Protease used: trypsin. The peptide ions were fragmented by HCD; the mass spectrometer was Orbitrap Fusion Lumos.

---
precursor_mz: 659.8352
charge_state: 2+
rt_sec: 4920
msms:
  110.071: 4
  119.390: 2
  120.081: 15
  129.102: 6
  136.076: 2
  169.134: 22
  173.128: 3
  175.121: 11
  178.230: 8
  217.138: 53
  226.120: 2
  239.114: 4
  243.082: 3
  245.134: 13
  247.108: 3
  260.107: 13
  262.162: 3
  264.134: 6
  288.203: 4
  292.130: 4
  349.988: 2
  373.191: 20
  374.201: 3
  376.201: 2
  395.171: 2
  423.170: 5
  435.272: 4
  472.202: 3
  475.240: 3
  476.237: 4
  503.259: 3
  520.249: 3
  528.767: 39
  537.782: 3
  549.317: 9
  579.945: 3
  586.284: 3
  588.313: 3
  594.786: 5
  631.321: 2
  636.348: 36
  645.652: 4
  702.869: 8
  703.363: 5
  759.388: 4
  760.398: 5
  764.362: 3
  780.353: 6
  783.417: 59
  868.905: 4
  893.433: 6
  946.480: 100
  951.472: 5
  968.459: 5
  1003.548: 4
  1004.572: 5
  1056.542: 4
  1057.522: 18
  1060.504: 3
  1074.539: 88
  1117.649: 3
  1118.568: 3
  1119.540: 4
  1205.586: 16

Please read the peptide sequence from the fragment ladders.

At charge 2+, a precursor m/z of 659.8352 gives a neutral mass of 1317.656 Da.

y ions read from the C-terminal end; the starting point is water plus a proton (19.018):
y1 175.121: +156.103 = R
y2 288.203: +113.082 = L/I
y3 435.272: +147.069 = F
y4 549.317: +114.045 = N
y5 636.348: +87.031 = S
y6 783.417: +147.069 = F
y7 946.480: +163.063 = Y
y8 1074.539: +128.059 = Q
y9 1205.586: +131.047 = M
What remains between the final y ion and the whole peptide (MH+)? 113.08 = L/I

b series, read from the N-terminus, beginning at a proton (1.007):
b2 245.134: +244.127 = a gap consistent with F + P, or L/I + M
b3 373.191: +128.057 = Q

Assigned peptide IMQYFSNFIR, theoretical mass 1317.654 Da. The mass differences alone cannot distinguish L from I.

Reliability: secure, 99%
Fragment annotation:
mz,ion
175.121,y1
288.203,y2
435.272,y3
549.317,y4
636.348,y5
783.417,y6
946.480,y7
1074.539,y8
1205.586,y9
245.134,b2
373.191,b3
1057.522,y8-17
528.767,y8-18^2+
594.786,y9-17^2+
217.138,a2
260.107,int(MQ)
264.134,int(QY-28)
292.130,int(QY)
423.170,int(MQY)
120.081,imm(F)
136.076,imm(Y)